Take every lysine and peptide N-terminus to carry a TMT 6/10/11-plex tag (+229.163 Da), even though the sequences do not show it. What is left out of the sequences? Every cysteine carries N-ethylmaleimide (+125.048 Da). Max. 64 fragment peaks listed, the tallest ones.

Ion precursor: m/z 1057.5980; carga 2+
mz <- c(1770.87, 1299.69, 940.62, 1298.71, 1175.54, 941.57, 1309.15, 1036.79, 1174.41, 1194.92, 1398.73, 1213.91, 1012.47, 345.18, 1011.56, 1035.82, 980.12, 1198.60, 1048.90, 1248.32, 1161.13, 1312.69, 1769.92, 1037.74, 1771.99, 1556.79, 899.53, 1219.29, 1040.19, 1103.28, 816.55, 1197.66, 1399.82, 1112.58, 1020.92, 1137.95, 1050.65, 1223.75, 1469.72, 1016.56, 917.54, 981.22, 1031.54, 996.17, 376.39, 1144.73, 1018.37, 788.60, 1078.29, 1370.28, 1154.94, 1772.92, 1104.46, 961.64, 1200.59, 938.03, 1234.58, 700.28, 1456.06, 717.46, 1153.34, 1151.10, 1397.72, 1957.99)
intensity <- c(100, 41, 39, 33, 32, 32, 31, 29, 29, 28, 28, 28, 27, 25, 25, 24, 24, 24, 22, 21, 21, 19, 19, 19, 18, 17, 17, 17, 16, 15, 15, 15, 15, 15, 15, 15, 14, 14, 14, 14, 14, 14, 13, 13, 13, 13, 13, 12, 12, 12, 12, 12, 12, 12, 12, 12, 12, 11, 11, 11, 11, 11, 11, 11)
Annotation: b1 (345.18) | b5-17 (700.28) | b5 (717.46) | b6 (816.55) | b7-18 (899.53) | b7 (917.54) | y10 (940.62) | y11 (1011.56) | prec-18^2 (1048.90) | y12 (1197.66) | y13 (1298.71) | y14 (1397.72) | y18 (1769.92)
Candidate sequences:
- N(+0.98)TISAVTWAPAAVLGTVGR (prob. 0.85)
Modified residues: deamidation on N1
Elemental formula: C92[13C]4H157N24[15N]O28
Calculated mass: 2113.1734 Da
Mass error: +3.8 ppm
Bonds covered: 6 of 18
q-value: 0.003
Protein match: Perilipin-1 (Plin1, Q8CGN5)
Residues: 347-365
Taxon: Mus musculus
Order not shown by the fragments: T2-A5, P10-R19

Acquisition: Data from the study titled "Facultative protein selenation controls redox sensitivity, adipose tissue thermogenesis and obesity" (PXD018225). Organism(s): Mus musculus. Digested with trypsin. MS instrument: LTQ Orbitrap Velos | fragmentation: CID. MS2 resolution: low (0.5 m/z tolerance).